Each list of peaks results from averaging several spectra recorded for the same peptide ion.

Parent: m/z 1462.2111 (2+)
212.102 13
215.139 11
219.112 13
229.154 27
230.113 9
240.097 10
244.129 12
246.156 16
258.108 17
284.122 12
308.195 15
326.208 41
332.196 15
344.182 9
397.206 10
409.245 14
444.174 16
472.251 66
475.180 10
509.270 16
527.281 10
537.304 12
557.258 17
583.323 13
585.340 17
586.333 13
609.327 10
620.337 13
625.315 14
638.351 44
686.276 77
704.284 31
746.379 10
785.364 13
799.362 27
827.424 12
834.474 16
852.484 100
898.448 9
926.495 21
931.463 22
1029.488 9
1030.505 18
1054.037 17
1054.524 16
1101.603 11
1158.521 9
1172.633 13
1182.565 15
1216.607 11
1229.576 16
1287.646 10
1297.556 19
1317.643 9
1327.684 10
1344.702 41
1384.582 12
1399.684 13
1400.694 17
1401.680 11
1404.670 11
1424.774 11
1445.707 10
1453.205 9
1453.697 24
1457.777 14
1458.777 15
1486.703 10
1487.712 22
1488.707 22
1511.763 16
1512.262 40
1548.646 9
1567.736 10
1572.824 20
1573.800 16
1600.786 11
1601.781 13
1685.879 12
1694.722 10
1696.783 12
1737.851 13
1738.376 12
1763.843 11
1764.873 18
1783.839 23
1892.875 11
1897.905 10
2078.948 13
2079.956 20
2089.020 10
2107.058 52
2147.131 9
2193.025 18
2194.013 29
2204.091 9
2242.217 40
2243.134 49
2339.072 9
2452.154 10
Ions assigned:
* 609.327 = y(5)
* 746.379 = y(6) +H
* 931.463 = y(8) +GQ
* 1030.505 = y(9) +V
* 1216.607 = y(10) +W
* 1317.643 = y(11) +T
* 1404.670 = y(12) +S
* 1567.736 = y(13) +Y
* 1696.783 = y(14) +E
* 1783.839 = y(15) +S
* 2107.058 = y(18) +PLL
* 1054.037 = y(18)^2+
* 475.180 = b(4)
* 704.284 = b(6) +QT
* 2089.020 = y(18)-H2O
* 686.276 = b(6)-H2O
* 799.362 = b(7)-H2O
* 1453.205 = precursor-H2O^2+
* 1453.697 = precursor-NH3^2+
* 1054.524 = y(18)^2+ isotope
Peptide call: E(pyro)AYEQTLPLLSEYSTWVGQHEGLYK
Est. probability: 99%
Molecular formula: C135H195N31O42 | Matched intensity: 22% | From protein: Oligopeptidase A (prlC, P27298) | Residues: 84-108 | Taxon: Escherichia coli | Residues whose order the peaks leave open: E1-E4, Q5-T6, P8-L10, G18-Q19, E21-K25

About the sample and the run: Taxonomy: Escherichia coli. Which fragmentation method? HCD.